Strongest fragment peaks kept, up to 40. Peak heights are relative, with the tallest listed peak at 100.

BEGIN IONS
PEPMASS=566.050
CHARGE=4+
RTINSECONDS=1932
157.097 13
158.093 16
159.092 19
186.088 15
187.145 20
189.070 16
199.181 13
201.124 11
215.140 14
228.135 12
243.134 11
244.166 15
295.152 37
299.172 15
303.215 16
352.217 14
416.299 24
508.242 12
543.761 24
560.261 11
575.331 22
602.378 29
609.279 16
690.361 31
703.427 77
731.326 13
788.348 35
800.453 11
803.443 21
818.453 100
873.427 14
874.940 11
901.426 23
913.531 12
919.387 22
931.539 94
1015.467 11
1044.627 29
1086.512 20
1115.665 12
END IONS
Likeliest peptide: MGNTRMNGGINALLDTWIRK (confident)
Elemental formula: C96H161N31O28S2 | Monoisotopic mass: 2260.1569 Da | Explained intensity: 59% | Bond coverage: 11 of 19 | Measured neutral mass: 2260.171 Da | Order not shown by the fragments: M1-G2, N3-R5, M6-G9, I10-N11, R19-K20
Assigned peaks: 818.45 [y6], 931.54 [y7], 703.43 [y5], 1044.63 [y8], 602.38 [y4], 416.30 [y3], 919.39 [b9], 159.09 [immonium W], 189.07 [b2], 158.09 [NA-28 internal], 609.28 [b12^2], 303.22 [y2], 186.09 [NA internal], 299.17 [INA internal], 352.22 [y5^2], 228.14 [IN internal], 1115.67 [y9], 913.53 [y7-18], 560.26 [b5]

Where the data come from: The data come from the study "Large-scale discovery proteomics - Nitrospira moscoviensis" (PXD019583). Sample origin: Nitrospira moscoviensis. The sample: strain: M-1; genome: NZ_CP011801.1; material: cells; medium: NOB mineral salts medium with nitrite; setting: membrane bioreactor, steady state; extract: membrane protein fraction (DDM solubilised). The peptides result from digestion with trypsin. The peptides were measured on Q Exactive.